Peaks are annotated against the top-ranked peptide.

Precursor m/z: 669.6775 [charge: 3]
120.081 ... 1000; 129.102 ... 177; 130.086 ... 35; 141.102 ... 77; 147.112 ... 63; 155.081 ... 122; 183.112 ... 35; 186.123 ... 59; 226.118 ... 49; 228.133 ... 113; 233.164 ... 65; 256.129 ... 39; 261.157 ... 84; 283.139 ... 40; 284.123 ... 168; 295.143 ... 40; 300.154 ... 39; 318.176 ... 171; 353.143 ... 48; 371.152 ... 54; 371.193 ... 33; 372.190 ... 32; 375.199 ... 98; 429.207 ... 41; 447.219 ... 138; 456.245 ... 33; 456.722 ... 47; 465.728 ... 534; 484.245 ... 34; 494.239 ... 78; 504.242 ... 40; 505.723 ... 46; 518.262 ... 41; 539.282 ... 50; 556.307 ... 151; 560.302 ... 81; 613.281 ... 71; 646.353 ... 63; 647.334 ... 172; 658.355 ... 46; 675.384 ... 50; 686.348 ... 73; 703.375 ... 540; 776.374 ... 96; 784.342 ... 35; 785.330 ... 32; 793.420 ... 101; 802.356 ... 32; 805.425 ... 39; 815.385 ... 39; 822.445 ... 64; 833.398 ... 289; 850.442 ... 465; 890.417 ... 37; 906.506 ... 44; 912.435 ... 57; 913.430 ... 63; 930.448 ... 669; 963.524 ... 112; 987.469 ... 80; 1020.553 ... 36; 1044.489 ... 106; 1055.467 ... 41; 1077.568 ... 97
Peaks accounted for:
120.08	imm F
129.10	y1-H2O
130.09	y1-NH3
147.11	y1
155.08	internal PG
186.12	b1
226.12	b2-NH3
228.13	internal LN
261.16	y2
284.12	internal PGE
295.14	internal FF
300.15	internal GEL
318.18	y3
371.15	internal PGES
371.19	internal GELA
372.19	b3
375.20	internal FLN
429.21	y4-H2O
447.22	y4
456.72	y9-H2O^2
465.73	y9^2
556.31	b5
560.30	y5
613.28	internal PGESLE
647.33	y6
675.38	a6
686.35	b6-NH3
703.38	b6
776.37	y7
815.39	y8-H2O
822.45	a7
833.40	y8
850.44	b7
912.44	y9-H2O
913.43	y9-NH3
930.45	y9
963.52	b8
1044.49	y10
1077.57	b9
Interpretation: (+57.02)-KGELAFFLNPGESLEGNK
Assignment confidence: low
Competing matches: KGE(+57.02)LAFFLNPGESLEGNK (very low); K(+57.02)GELAFFLNPGESLEGNK (very low)
Same sequence; the site is what is uncertain.
Species: Dictyostelium discoideum

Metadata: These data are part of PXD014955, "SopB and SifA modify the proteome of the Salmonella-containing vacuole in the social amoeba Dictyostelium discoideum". Species in the dataset: Dictyostelium discoideum and Salmonella enterica subsp. enterica serovar Typhimurium str. 14028S. Conditions of this sample: fraction: gel slice 3. Protein digestion was performed with trypsin. Fragmentation by HCD; spectra measured on Q Exactive.